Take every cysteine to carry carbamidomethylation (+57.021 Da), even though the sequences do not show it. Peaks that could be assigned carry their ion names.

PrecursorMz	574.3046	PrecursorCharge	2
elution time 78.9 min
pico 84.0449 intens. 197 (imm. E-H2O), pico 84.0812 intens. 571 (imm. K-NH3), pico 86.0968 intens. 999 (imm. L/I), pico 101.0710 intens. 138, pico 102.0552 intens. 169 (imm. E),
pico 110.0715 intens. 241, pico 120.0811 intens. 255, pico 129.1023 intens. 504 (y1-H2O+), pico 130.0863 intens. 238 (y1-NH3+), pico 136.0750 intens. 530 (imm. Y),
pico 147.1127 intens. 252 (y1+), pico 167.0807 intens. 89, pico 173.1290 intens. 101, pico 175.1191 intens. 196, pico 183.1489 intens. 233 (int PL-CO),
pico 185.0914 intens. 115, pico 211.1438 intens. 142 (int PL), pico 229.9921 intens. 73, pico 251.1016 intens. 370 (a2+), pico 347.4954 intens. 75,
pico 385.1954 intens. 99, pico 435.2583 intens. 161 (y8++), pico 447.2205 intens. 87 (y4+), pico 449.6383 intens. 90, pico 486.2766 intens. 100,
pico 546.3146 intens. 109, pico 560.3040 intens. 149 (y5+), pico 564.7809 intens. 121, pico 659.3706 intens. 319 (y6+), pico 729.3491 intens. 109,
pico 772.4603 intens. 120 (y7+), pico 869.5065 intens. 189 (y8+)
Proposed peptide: DYPLVINGEK
Conf.: very high, 99%
Theoretical neutral mass: 1146.5921 Da | Precursor error: +2.2 ppm | Matched intensity: 73% | Cleavages seen: 6 of 9 | Protein match: 1-pyrroline-5-carboxylate dehydrogenase (rocA, A0ABM5M4L2) | Protein positions: 36-45 | Species: Bacillus atrophaeus | Order taken from the database: D1-Y2, N7-E9

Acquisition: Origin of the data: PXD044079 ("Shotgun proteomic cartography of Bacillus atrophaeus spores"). Sample organism: Bacillus atrophaeus ATCC 9372. The sample: strain: ATCC 9372; material: spores; extract: SDS-PAGE single band, trypsin digest. The proteins had been digested by trypsin. Analysis was carried out on Q Exactive HF.